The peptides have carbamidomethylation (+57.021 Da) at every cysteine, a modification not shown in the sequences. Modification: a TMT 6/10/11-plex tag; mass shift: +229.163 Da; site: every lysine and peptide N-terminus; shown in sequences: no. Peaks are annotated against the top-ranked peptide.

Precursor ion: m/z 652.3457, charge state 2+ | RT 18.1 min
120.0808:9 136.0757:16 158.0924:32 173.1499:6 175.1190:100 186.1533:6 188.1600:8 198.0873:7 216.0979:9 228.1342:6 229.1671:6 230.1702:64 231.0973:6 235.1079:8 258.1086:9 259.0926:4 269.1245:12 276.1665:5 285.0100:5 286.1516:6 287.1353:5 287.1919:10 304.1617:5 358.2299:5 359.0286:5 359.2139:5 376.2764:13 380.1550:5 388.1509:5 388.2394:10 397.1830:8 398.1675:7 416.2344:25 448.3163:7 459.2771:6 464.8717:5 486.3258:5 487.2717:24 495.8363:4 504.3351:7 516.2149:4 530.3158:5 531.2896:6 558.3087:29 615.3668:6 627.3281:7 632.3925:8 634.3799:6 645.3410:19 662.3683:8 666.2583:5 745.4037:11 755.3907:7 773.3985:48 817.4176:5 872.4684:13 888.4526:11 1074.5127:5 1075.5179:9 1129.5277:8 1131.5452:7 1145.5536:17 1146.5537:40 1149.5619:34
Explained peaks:
175.12	y1 +R
304.16	y2 +E
531.29	y4 +VQ
817.42	y7 +ASQ
888.45	y8 +A
287.19	b1 +G
416.23	b2 +E
487.27	b3 +A
558.31	b4 +A
645.34	b5 +S
773.40	b6 +Q
872.47	b7 +V
158.09	y1-NH3
286.15	y2-H2O
287.14	y2-NH3
627.33	b5-H2O
755.39	b6-H2O
388.24	a2
459.28	a3
530.32	a4
745.40	a6
198.09	int. SQ-H2O
216.10	int. SQ
228.13	int. QV
258.11	int. QE
230.17	cleaved tag
First choice: GEAASQVQER
Assignment confidence: high, 99%
Other contenders: none found
PTMs: only the fixed ones; Theoretical neutral mass: 1302.6731 Da; Precursor mass error: +2.9 ppm; Share of listed intensity explained: 59%; Bond coverage: 9 of 9; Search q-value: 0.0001; Taxon: Mus musculus; Observed mass: 1302.677 Da

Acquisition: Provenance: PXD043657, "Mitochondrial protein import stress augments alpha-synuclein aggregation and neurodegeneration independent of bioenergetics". The origin of the sample is Mus musculus. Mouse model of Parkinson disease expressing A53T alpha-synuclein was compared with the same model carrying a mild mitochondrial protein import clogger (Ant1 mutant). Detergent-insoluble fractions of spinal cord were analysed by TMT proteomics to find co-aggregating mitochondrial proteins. Experimental condition: material: spinal cord, Triton X-100 insoluble fraction; extract: 0.5% Triton X-100 insoluble fraction. Proteolysis was carried out with trypsin. Instrument used: Orbitrap Fusion Lumos.